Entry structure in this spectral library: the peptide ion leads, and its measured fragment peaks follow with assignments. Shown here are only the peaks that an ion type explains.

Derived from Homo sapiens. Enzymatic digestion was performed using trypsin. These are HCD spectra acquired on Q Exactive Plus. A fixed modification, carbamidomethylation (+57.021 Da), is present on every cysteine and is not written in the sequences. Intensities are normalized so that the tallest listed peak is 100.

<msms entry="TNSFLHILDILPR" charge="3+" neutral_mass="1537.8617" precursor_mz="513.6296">
<peak_mz>110.071 120.081 175.119 199.071 207.112 216.098 223.155 235.107 251.150 255.145 272.172 349.150 364.232 385.255 398.218 485.250 488.797 498.340 613.367 662.389 683.320 726.449 839.534 976.598 1089.663</peak_mz>
<RelativeIntensity>84 40 32 13 16 26 22 15 39 22 40 14 10 23 10 17 34 84 50 11 9 100 72 29 10</RelativeIntensity>
<annotation>"imm. H" "imm. F" "y1" "b2-NH3" "SF-CO internal" "b2" "LH-CO internal" "SF internal" "LH internal" "y2-NH3" "y2" "NSF internal" "LHI internal" "y3" "FLH internal" "SFLH internal" "y8²⁺" "y4" "y5" "y11²⁺" "b6-NH3" "y6" "y7" "y8" "y9"</annotation>
</msms>
Probability: 99%

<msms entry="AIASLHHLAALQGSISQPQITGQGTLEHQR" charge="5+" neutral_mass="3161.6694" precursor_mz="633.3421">
<peak_mz>101.071 157.133 175.119 185.128 216.098 226.118 242.150 440.237 457.764 488.923 493.282 513.258 549.824 563.783 569.277 613.853 620.325 642.364 676.874 682.362 685.879 732.881 825.466 840.430 914.521 985.558 1025.506 1098.641 1126.559 1239.642</peak_mz>
<RelativeIntensity>34 42 20 24 17 76 100 30 18 35 39 18 21 34 25 31 28 34 66 19 26 82 36 39 21 23 31 22 38 20</RelativeIntensity>
<annotation>"imm. Q" "a2" "y1" "b2" "SQ internal" "QP internal" "LQ internal" "y3" "b9²⁺" "y13³⁺" "b10²⁺" "y9²⁺" "b11²⁺" "y10²⁺" "y4" "b12²⁺" "y11²⁺" "b13²⁺" "b14-H2O²⁺" "y5" "b14²⁺" "y13²⁺" "b8-H2O" "y7" "b9" "b10" "y9" "b11" "y10" "y11"</annotation>
</msms>
Probability: 99%

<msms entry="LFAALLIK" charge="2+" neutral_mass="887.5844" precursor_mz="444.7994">
<peak_mz>120.081 129.102 130.086 147.113 199.180 219.113 227.175 233.164 256.165 260.197 261.159 290.149 298.211 369.249 373.280 375.239 403.233 486.364 488.321 516.317 557.401 628.438 775.507</peak_mz>
<RelativeIntensity>100 8 5 10 2 2 3 31 19 8 10 4 5 16 6 2 5 2 3 4 6 21 8</RelativeIntensity>
<annotation>"imm. F" "y1-H2O" "y1-NH3" "y1" "LL-CO internal" "FA internal" "LL internal" "a2" "AAL internal" "y2" "b2" "FAA internal" "ALL internal" "AALL internal" "y3" "a4" "b4" "y4" "a5" "b5" "y5" "y6" "y7"</annotation>
</msms>
Probability: 99%

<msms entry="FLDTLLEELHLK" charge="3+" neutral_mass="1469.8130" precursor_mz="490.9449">
<peak_mz>102.055 110.072 120.081 129.102 130.087 147.113 187.144 189.087 199.071 215.139 217.081 223.155 233.165 251.150 260.197 261.159 312.155 330.166 376.187 380.193 397.254 477.236 509.234 510.340 639.381 750.407 768.425 881.507</peak_mz>
<RelativeIntensity>6 18 100 9 6 7 9 6 6 10 13 5 37 12 5 8 19 9 6 4 14 5 7 8 11 4 23 20</RelativeIntensity>
<annotation>"imm. E" "imm. H" "imm. F" "y1-H2O" "y1-NH3" "y1" "TL-CO internal" "DT-CO internal" "DT-H2O internal" "TL internal" "DT internal" "LH-CO internal" "a2" "LH internal" "y2" "b2" "LDT-H2O internal" "LDT internal" "b3" "ELH internal" "y3" "b4" "EELH internal" "y4" "y5" "y6-H2O" "y6" "y7"</annotation>
</msms>
Probability: 99%